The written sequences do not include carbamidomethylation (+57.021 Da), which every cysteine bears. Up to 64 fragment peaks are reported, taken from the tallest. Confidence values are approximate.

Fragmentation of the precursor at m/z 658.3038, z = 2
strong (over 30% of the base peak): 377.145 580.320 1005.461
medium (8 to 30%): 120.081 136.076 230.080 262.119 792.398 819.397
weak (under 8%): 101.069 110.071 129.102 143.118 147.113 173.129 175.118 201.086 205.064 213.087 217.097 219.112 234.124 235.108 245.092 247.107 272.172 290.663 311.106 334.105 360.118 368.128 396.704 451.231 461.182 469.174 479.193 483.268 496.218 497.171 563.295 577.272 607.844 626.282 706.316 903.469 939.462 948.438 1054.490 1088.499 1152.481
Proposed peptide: FNDFPDPPNPR
ID confidence: 0.90
Other contenders: none close
Modifications: none; Formula: C60H82N16O18; Calculated mass: 1314.5993 Da; Explained intensity: 59%; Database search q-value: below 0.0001; Source protein: Mediator of RNA polymerase II transcription subunit 18 (MED18, A0A8S8ZHE7); Precursor neutral mass: 1314.593 Da
Peaks accounted for:
120.08 → imm(F)
175.12 → y1
213.09 → PD internal
234.12 → a2
245.09 → b2-NH3
262.12 → b2
272.17 → y2
290.66 → y5++
360.12 → b3-NH3
377.15 → b3
396.70 → y7++
483.27 → y4
563.30 → y5-NH3
580.32 → y5
792.40 → y7
939.46 → y8
1054.49 → y9

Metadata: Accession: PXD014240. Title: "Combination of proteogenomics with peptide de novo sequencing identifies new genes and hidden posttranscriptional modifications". Sample organism: Sordaria macrospora. Recorded for this sample: strain: R19027 (wild type); genotype: wild type; genome: PRJNA391581; material: mycelium; time: 7 days; medium: BMM liquid medium; method: trypsin digestion, pH 8. The digest was prepared with trypsin.